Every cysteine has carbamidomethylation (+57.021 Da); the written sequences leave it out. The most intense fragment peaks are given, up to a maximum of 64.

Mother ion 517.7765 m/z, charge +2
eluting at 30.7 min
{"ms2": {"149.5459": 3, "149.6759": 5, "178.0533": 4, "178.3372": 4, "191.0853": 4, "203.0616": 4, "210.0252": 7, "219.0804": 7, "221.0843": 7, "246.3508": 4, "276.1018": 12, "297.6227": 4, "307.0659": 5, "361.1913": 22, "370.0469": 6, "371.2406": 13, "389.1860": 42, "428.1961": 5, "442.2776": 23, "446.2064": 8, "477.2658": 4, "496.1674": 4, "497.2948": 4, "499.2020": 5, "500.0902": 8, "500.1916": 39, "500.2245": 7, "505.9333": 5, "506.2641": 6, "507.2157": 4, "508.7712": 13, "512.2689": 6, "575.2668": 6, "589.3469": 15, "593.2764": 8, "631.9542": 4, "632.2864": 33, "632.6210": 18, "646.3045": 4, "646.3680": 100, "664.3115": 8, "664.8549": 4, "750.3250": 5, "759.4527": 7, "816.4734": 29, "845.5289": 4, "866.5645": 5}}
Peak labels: 646.3680 is y6; 389.1860 is b4; 816.4734 is y8; 442.2776 is y4; 361.1913 is a4; 589.3469 is y5; 371.2406 is y3; 508.7712 is parent-18^2+; 276.1018 is b3; 593.2764 is b6; 664.3115 is b7; 446.2064 is b5; 219.0804 is b2; 759.4527 is y7; 575.2668 is b6-18; 428.1961 is b5-18; 191.0853 is a2; 646.3045 is b7-18
Proposed sequence: SMGIGFAPVR
Match probability: 99%
Next best: none in contention
Elemental formula: C46H75N13O12S
Monoisotopic mass: 1033.5379 Da
Explained intensity: 60%
Bonds covered: 6 of 9
Measured neutral mass: 1033.538 Da
Cleavage: one end was not made by the enzyme
Order not shown by the fragments: S1-M2, P8-R10

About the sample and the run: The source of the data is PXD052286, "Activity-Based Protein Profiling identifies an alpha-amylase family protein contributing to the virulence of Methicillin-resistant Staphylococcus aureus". In terms of species, the sample is from Staphylococcus aureus. Activity-based protein profiling was used to find active retaining glycosidases in methicillin-resistant Staphylococcus aureus as possible drug targets. Live USA300 JE2 cells were labelled with a cocktail of three biotinylated glycosidase probes or with DMSO vehicle, in three biological replicates, and the probe-bound proteins were enriched on streptavidin and identified by LC-MS/MS. Candidate enzymes were then tested by CRISPRi silencing for growth, biofilm formation and virulence. Experimental condition: strain: USA300 JE2; material: cells; medium: tryptic soy agar with 100 mM MgCl2; time: 24 h growth; extract: streptavidin enrichment of probe-labelled proteins. Digestion: trypsin. Spectra from LTQ Orbitrap, fragmentation method CID.